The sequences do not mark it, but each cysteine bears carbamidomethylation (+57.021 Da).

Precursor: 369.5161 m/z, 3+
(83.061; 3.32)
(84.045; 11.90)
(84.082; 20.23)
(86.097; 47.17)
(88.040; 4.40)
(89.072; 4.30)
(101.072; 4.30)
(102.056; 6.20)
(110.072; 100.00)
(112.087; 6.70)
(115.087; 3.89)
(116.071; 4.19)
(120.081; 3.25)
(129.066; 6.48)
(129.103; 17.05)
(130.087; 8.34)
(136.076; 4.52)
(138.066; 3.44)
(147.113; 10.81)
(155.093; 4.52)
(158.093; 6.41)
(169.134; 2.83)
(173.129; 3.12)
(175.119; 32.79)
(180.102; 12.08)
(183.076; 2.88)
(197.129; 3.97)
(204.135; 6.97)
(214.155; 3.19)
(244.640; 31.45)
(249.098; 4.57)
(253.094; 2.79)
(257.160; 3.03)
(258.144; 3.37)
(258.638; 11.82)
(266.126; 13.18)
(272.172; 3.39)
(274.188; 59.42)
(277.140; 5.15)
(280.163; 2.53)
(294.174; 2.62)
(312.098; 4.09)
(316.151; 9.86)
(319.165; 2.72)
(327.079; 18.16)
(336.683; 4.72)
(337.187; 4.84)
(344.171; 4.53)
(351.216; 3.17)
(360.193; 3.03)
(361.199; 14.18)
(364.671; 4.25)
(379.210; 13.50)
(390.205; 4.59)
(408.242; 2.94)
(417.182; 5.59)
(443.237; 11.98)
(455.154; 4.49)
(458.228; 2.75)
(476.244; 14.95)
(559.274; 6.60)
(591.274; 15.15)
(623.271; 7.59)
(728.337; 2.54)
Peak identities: {"y(1)+": 175.119, "y(2)+": 274.188, "y(4)+": 476.244, "y(5)+": 591.274, "y(6)+": 728.337, "y(6)++": 364.671, "b(2)+": 266.126, "b(3)+": 379.210, "b(4)++": 258.638, "b(5)++": 316.151, "b(7)++": 417.182, "y(1)-NH3+": 158.093, "y(2)-NH3+": 257.160, "b(2)-NH3+": 249.098, "b(3)-H2O+": 361.199, "a(3)+": 351.216, "int. HD": 253.094, "int. HDSD": 455.154, "immonium Q-NH3": 84.045, "immonium L/I": 86.097, "immonium D": 88.040, "immonium Q": 101.072, "immonium H": 110.072, "immonium R-NH3": 112.087}
Proposed sequence: HQIHDSDVR 0.99
PTMs: none
Molecular formula: C45H71N17O16
Theoretical neutral mass: 1105.5265 Da
Intensity explained: 60%
From protein: Plexin-A1 (Plxna1, P70206)
Position in protein: 1727-1735
Protein's organism: Mus musculus

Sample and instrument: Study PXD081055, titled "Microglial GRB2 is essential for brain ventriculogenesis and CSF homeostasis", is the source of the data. The biological source of the sample is Mus musculus. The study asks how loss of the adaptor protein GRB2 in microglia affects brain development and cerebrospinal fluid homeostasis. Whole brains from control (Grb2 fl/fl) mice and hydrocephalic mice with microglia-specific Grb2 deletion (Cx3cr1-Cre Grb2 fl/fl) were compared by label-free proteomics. Experimental condition: material: whole brain; genotype: wild type (Grb2 fl/fl control). For digestion, trypsin was used. Instrument and fragmentation method: Q Exactive Plus, HCD.